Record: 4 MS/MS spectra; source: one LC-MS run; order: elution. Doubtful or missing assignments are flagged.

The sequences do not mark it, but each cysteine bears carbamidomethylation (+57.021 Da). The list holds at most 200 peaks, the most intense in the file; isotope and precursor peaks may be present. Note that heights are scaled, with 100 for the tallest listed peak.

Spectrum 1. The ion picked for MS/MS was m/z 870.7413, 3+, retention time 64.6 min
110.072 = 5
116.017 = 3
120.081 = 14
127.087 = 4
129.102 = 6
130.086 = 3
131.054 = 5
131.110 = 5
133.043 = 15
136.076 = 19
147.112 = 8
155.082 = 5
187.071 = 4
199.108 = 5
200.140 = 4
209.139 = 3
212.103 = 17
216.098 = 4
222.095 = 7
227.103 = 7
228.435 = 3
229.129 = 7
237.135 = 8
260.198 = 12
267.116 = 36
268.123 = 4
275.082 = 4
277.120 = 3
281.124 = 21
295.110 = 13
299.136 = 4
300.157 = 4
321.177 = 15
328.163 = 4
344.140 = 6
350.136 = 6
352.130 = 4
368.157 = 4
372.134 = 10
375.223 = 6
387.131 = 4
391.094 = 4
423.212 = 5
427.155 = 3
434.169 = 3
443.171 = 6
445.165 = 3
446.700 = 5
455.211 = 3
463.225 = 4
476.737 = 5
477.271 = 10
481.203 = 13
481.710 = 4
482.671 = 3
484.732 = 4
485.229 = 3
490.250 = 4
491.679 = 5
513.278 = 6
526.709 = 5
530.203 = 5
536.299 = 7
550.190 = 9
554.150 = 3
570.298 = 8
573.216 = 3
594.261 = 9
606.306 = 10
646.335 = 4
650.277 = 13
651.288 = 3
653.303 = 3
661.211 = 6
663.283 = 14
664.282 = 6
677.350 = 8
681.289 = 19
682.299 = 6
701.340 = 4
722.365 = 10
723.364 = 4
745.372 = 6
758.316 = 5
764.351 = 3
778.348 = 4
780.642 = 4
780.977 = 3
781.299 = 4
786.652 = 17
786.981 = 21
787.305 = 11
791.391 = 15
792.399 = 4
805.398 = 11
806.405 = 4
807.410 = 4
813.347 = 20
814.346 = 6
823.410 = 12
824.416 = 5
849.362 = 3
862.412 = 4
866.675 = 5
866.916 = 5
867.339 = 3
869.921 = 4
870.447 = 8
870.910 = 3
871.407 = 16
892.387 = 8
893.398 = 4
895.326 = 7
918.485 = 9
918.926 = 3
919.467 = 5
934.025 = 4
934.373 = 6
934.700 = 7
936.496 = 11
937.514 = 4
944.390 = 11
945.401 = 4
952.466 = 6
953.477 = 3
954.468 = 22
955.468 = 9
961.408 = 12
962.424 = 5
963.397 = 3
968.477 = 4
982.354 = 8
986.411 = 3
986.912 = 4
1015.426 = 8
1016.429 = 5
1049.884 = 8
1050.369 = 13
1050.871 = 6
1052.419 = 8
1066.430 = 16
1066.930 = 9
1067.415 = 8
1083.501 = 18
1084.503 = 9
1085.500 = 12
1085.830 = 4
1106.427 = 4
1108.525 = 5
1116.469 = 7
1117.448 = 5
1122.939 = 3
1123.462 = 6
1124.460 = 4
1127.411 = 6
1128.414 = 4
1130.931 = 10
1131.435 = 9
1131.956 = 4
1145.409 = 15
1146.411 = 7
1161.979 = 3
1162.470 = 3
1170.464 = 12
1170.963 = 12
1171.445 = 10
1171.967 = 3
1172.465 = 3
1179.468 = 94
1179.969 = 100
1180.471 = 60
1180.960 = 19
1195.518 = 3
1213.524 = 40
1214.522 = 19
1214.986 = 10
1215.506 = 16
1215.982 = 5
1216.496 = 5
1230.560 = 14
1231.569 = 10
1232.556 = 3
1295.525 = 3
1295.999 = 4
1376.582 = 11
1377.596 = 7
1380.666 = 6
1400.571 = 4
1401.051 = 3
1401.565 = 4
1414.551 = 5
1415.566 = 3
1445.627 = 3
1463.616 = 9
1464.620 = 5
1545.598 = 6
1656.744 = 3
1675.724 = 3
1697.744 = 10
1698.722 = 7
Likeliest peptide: HVWLGETIN[Deamidated]GGSQFEYNAEGVSSK (strong, 90%)
From protein: Collagen alpha-2(I) chain (Col1a2, P02466)
Stretches of unproven order: H1-V2, G5-E6, N9-G10, G11-Q13, G20-V21
Labelled peaks:
- imm. H, 110.072
- imm. F, 120.081
- y1-H2O, 129.102
- y1-NH3, 130.086
- imm. Y, 136.076
- y1, 147.112
- a2, 209.139
- b2, 237.135
- internal-LGE, 300.157
- y3, 321.177
- b3, 423.212
- y5, 477.271
- b4, 536.299
- y6, 606.306
- y7, 677.350
- b6, 722.365
- b6 isotope, 723.364
- y8, 791.391
- y8 isotope, 792.399
- b7-H2O, 805.398
- b7-H2O isotope, 806.405
- b7-H2O 2nd isotope, 807.410
- b7, 823.410
- b7 isotope, 824.416
- b8-H2O, 918.485
- b8, 936.496
- y9, 954.468
- y9 isotope, 955.468
- y10, 1083.501
- y10 isotope, 1084.503
- y21-H2O(2+), 1085.500
- b10, 1108.525
- y11-NH3, 1213.524
- y11-NH3 isotope, 1214.522
- y11, 1230.560
- y11 isotope, 1231.569
- b23(2+), 1232.556
- b13, 1380.666
- b15, 1656.744

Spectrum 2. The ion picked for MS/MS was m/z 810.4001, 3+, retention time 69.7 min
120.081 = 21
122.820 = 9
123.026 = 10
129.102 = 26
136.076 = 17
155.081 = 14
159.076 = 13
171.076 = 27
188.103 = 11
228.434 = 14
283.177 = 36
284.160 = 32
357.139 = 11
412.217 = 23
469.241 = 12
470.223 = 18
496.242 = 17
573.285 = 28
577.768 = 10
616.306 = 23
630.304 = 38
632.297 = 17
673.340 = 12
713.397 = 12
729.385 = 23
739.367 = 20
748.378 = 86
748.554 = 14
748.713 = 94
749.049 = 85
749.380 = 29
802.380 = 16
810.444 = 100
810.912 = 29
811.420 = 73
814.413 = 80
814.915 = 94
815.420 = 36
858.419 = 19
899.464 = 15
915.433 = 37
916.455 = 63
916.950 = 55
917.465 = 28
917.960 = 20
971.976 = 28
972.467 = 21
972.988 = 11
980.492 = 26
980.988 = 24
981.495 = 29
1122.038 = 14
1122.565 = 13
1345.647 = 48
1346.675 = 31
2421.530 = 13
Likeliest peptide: GEP[Oxidation]GLQGFPGKP[Oxidation]GFLGEVGPP[Oxidation]GMR (very weak, 35%)
Labelled peaks:
- imm. F, 120.081
- internal-PG, 155.081
- a2, 159.076
- internal-P[Oxidation]G, 171.076
- internal-PGK, 283.177
- internal-P[Oxidation]GL, 284.160
- b4, 357.139
- internal-P[Oxidation]GLQ, 412.217
- internal-P[Oxidation]GLQG, 469.241
- b5, 470.223
- y5, 573.285
- internal-P[Oxidation]GLQGF, 616.306
- y6, 630.304
- y13(2+), 673.340
- y7, 729.385
- y22(3+), 748.378
- y22(3+) isotope, 748.713
- y22(3+) 2nd isotope, 749.049
- y22(3+) 3rd isotope, 749.380
- b8, 802.380
- y16(2+), 814.413
- y16(2+) isotope, 814.915
- y16(2+) 2nd isotope, 815.420
- y8, 858.419
- y9, 915.433
- y18(2+), 916.455
- y18(2+) isotope, 916.950
- y19-NH3(2+), 971.976
- y19(2+), 980.492
- y19(2+) isotope, 980.988
- y19(2+) 2nd isotope, 981.495
- y13, 1345.647

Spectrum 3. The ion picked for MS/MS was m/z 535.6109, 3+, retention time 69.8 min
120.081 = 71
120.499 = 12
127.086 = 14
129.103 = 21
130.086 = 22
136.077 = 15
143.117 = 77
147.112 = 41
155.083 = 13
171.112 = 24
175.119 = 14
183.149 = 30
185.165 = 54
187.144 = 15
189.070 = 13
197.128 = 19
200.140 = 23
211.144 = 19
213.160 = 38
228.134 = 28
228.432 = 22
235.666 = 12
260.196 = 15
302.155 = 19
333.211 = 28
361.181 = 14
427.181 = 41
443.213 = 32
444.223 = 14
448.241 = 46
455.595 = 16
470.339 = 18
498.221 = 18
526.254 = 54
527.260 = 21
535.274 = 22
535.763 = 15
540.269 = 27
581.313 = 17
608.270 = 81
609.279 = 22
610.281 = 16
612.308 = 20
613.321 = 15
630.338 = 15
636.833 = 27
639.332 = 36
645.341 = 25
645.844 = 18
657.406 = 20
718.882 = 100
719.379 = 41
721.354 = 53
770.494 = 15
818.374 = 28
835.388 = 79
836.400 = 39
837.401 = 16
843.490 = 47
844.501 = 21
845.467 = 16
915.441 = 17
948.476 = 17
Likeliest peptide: IVDDLTINLCN[Deamidated]SVK (very strong, 98%)
From protein: Collagen type XII alpha 1 chain (Col12a1, A0A0G2KAJ7)
Stretches of unproven order: I1-V2, L5-T6, S12-V13
Labelled peaks:
- y1-H2O, 129.103
- y1-NH3, 130.086
- y1, 147.112
- a2, 185.165
- b2, 213.160
- y3, 333.211
- y6(2+), 361.181
- b4, 443.213
- y4, 448.241
- y5, 608.270
- y11(2+), 639.332
- y6, 721.354
- y7-NH3, 818.374
- y7, 835.388
- y8, 948.476

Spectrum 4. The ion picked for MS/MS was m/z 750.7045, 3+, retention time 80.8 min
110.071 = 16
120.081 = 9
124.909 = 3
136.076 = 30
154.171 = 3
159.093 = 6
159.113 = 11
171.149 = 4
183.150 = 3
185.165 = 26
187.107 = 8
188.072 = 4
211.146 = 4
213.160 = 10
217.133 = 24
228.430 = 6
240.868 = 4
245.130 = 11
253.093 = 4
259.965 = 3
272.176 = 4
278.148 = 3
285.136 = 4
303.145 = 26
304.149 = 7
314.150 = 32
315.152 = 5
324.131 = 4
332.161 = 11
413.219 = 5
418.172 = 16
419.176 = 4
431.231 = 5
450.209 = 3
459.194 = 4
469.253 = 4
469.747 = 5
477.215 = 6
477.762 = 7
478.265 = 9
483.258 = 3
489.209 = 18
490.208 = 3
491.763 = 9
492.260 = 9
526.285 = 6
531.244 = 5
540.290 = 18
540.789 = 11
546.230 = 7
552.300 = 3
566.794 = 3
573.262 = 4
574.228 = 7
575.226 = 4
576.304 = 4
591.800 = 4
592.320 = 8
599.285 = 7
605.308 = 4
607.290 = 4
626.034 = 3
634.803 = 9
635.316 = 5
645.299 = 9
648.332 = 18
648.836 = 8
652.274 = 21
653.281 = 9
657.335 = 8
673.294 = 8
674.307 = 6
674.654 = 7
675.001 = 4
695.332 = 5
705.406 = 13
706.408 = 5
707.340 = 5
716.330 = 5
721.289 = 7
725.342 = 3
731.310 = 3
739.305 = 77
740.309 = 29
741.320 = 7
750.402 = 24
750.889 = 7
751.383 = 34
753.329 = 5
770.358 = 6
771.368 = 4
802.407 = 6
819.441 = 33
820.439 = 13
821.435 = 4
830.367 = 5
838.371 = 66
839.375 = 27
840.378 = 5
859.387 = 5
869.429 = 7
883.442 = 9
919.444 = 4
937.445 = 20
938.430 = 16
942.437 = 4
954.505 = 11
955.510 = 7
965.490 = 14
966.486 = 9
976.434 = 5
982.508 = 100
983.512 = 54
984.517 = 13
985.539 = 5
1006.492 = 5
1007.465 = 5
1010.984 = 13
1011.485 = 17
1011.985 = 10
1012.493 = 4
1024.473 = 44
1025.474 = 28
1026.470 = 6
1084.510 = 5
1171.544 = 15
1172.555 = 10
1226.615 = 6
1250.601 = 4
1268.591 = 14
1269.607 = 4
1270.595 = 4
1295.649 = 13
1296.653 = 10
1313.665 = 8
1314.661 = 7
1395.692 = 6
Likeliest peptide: VIQNHLNYPFSVVSYADHF (very strong, 99%)
From protein: Nidogen-2 (Nid2, B5DFC9)
Stretches of unproven order: V1-I2, Q3-H5, H18-F19
Labelled peaks:
- imm. H, 110.071
- imm. F, 120.081
- imm. Y, 136.076
- internal-SV-CO, 159.113
- a2, 185.165
- internal-SV, 187.107
- b2, 213.160
- internal-PF-CO, 217.133
- internal-PF, 245.130
- internal-DH, 253.093
- y2-H2O, 285.136
- y2, 303.145
- y2 isotope, 304.149
- internal-PFS-H2O, 314.150
- internal-PFS-H2O isotope, 315.152
- internal-ADH, 324.131
- internal-PFS, 332.161
- y3, 418.172
- y3 isotope, 419.176
- internal-PFSV, 431.231
- y4, 489.209
- y4 isotope, 490.208
- b8(2+), 491.763
- b8(2+) isotope, 492.260
- b9(2+), 540.290
- b9(2+) isotope, 540.789
- b5, 592.320
- b10-NH3(2+), 605.308
- y11(2+), 634.803
- b11-H2O(2+), 648.332
- b11-H2O(2+) isotope, 648.836
- y5, 652.274
- y5 isotope, 653.281
- b11(2+), 657.335
- b6, 705.406
- b6 isotope, 706.408
- y12(2+), 716.330
- y6-H2O, 721.289
- y6, 739.305
- y6 isotope, 740.309
- b7, 819.441
- b7 isotope, 820.439
- b7 2nd isotope, 821.435
- y7, 838.371
- y7 isotope, 839.375
- y7 2nd isotope, 840.378
- y8-H2O, 919.444
- y8, 937.445
- b8-NH3, 965.490
- b8-NH3 isotope, 966.486
- b8, 982.508
- b8 isotope, 983.512
- b8 2nd isotope, 984.517
- y9, 1024.473
- y9 isotope, 1025.474
- y9 2nd isotope, 1026.470
- y10, 1171.544
- y10 isotope, 1172.555
- b10, 1226.615
- y11-H2O, 1250.601
- y11, 1268.591
- b11-H2O, 1295.649
- b11-H2O isotope, 1296.653
- b11, 1313.665
- b11 isotope, 1314.661
- b12-NH3, 1395.692

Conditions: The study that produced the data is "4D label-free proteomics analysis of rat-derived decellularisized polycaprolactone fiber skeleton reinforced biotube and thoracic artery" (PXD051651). The analysed material came from Rattus norvegicus. The study profiles the proteins in two decellularized rat-derived scaffolds to judge their capacity to induce vascular regeneration as vascular grafts. It compares a decellularized polycaprolactone fiber skeleton reinforced biotube with decellularized thoracic artery using label-free proteomics. Decellularized scaffolds trypsin-digested; peptides separated on EASY-nLC 1000 nano-UHPLC, NSI ionization, analysed label-free (4D) on Orbitrap Exploris 480. Sample conditions: material: decellularized polycaprolactone fiber reinforced biotube. The proteins were cleaved with trypsin. Precursor fragmentation: HCD.